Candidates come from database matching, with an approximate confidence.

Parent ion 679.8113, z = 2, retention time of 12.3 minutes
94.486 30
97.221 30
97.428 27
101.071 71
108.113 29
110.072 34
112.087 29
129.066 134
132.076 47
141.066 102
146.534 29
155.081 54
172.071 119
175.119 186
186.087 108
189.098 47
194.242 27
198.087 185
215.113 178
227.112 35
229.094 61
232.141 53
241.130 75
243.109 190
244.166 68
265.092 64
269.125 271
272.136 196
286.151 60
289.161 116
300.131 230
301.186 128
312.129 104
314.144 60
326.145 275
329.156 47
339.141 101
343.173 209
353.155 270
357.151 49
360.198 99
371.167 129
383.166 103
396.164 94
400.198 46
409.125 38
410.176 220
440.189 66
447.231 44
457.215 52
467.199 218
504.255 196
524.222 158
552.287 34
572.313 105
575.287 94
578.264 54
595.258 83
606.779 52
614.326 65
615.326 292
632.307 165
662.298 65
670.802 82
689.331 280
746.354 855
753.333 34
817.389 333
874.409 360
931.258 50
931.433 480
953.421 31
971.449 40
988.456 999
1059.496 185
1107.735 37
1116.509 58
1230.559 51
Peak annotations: 175.119 is y1; 232.141 is y2; 289.161 is y3; 360.198 is y4; 447.231 is y5; 504.255 is y6; 575.287 is y7; 632.307 is y8; 689.331 is y9; 746.354 is y10; 817.389 is y11; 874.409 is y12; 931.433 is y13; 988.456 is y14; 1059.496 is y15; 1116.509 is y16; 1230.559 is y18; 129.066 is b2; 186.087 is b3; 243.109 is b4; 300.131 is b5; 371.167 is b6; 215.113 is y2-NH3; 272.136 is y3-NH3; 343.173 is y4-NH3; 400.198 is y11-H2O++; 457.215 is y13-H2O++; 578.264 is y17-H2O++; 606.779 is y18-H2O++; 353.155 is b6-H2O; 410.176 is b7-H2O; 467.199 is b8-H2O; 524.222 is b9-H2O; 595.258 is b10-H2O; 101.071 is a2; 670.802 is precursor-H2O++; 172.071 is int GGG; 112.087 is Imm-R-NH3
Proposed peptide: GAGGGAGGGAGGGAGSAGGR
Conf.: 0.99
Lower-ranked matches: nothing close
Mass error: -0.2 ppm | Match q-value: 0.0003 | Precursor neutral mass: 1357.608 Da | Order taken from the database: G1-A2

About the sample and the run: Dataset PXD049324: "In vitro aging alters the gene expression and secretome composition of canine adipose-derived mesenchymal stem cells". Sample organism: Canis lupus familiaris. 48 h serum-free DMEM conditioned medium; TCA/deoxycholate precipitation, DTT/IAA, trypsin digestion; EASY-nLC 1200 C18 2 h gradient; Q Exactive Plus DDA top-12. Sample conditions: strain: adipose-derived mesenchymal stem cells; material: secretome (conditioned culture medium); health: healthy donor; medium: serum-free DMEM low glucose, 48 h; extract: TCA/deoxycholate protein precipitation, trypsin digest. Enzymatic digestion was performed using trypsin. Mass spectrometer: Q Exactive Plus.